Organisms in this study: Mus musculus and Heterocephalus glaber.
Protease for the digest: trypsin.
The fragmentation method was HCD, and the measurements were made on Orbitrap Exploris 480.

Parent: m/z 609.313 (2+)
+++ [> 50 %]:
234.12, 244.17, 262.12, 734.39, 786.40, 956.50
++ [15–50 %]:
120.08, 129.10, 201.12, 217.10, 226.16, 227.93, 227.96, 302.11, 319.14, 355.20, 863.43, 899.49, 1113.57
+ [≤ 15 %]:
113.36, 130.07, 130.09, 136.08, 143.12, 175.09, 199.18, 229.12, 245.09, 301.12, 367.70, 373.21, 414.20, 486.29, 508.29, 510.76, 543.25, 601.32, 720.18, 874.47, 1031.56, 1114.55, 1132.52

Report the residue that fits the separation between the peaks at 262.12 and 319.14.
A difference of 57.02 is observed; it matches glycine (G), residue mass 57.02.

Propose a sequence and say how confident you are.
NFGIGQDIQ(deam)PK, probability 0.99

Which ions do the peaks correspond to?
[(120.08, "immonium F"), (129.10, "y1-18"), (130.09, "y1-17"), (201.12, "internal DI-28"), (226.16, "y2-18"), (229.12, "internal DI"), (234.12, "a2"), (244.17, "y2"), (245.09, "b2-17"), (262.12, "b2"), (301.12, "internal GQD"), (302.11, "b3-17"), (319.14, "b3"), (355.20, "y3-18"), (373.21, "y3"), (414.20, "internal IGQD"), (486.29, "y4"), (601.32, "y5"), (786.40, "y7"), (899.49, "y8"), (956.50, "y9")]

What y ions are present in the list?
y2, y3, y4, y5, y7, y8 and y9.

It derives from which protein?
Large ribosomal subunit protein eL8 (Rpl7a, P12970, Mus musculus), residues 38 to 48 (not unique: other genes encoding it, 2).